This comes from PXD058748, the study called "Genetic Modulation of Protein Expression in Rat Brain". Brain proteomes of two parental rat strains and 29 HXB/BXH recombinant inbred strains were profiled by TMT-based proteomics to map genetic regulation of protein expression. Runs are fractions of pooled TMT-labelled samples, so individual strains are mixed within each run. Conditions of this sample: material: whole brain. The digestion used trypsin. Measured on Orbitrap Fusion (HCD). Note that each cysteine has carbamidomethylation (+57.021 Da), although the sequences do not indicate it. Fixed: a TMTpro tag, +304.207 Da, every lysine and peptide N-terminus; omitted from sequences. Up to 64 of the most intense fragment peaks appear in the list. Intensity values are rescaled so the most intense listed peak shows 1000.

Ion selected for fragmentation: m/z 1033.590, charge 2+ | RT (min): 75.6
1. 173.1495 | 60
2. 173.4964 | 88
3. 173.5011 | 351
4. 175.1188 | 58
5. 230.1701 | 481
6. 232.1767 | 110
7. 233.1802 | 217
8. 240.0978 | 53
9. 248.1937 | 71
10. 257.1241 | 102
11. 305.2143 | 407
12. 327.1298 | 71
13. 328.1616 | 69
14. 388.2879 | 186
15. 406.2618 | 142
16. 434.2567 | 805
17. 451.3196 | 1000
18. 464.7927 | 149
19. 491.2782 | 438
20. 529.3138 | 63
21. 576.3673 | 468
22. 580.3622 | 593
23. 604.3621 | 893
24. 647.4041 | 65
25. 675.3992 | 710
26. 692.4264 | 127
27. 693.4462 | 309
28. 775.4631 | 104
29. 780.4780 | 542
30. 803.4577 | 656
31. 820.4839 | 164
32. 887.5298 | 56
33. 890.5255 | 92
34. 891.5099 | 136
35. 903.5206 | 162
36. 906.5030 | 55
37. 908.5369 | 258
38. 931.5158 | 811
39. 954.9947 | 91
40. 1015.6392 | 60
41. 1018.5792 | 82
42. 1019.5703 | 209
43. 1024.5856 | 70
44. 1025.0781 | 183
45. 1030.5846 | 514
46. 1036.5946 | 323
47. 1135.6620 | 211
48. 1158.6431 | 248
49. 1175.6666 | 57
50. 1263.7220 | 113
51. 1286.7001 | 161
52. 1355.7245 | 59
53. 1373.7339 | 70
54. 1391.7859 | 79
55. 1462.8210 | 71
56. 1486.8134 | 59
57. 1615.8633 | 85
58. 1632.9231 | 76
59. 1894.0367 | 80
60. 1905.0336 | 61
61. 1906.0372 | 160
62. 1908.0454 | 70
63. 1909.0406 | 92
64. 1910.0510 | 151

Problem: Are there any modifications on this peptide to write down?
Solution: No, there is none to report.

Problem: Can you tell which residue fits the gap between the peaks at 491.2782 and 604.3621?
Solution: A residue mass of 113.0841, that of leucine or isoleucine (L/I), matches the observed gap of 113.0839.

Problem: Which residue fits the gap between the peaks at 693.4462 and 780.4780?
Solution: Gap of 87.0318 observed, consistent with residue mass 87.0320 for serine (S).

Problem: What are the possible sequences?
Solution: EGLAQQVQQSLEK, probability 0.99

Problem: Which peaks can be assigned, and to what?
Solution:
| m/z | ion |
|---|---|
| 257.1241 | internal-QQ |
| 305.2143 | intact tag |
| 328.1616 | internal-AQQ |
| 406.2618 | a1 |
| 434.2567 | b1 |
| 451.3196 | y1 |
| 491.2782 | b2 |
| 576.3673 | a3 |
| 580.3622 | y2 |
| 604.3621 | b3 |
| 647.4041 | a4 |
| 675.3992 | b4 |
| 693.4462 | y3 |
| 775.4631 | a5 |
| 780.4780 | y4 |
| 803.4577 | b5 |
| 890.5255 | y5-H2O |
| 891.5099 | y5-NH3 |
| 903.5206 | a6 |
| 908.5369 | y5 |
| 931.5158 | b6 |
| 1018.5792 | y6-H2O |
| 1019.5703 | y6-NH3 |
| 1024.5856 | parent-H2O 2+ |
| 1025.0781 | parent-NH3 2+ |
| 1030.5846 | b7 |
| 1036.5946 | y6 |
| 1135.6620 | y7 |
| 1158.6431 | b8 |
| 1263.7220 | y8 |
| 1286.7001 | b9 |
| 1355.7245 | b10-H2O |
| 1373.7339 | b10 |
| 1391.7859 | y9 |
| 1462.8210 | y10 |
| 1486.8134 | b11 |
| 1615.8633 | b12 |
| 1632.9231 | y12 |

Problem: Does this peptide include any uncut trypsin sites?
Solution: No, none.

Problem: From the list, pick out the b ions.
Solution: b1, b2, b3, b4, b5, b6, b7, b8, b9, b10, b11 and b12.

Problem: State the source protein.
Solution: Protein phosphatase 1 regulatory subunit 21 (Ppp1r21, F1LYZ8), residues 559 to 571.

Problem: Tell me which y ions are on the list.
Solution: y1, y2, y3, y4, y5, y6, y7, y8, y9, y10 and y12.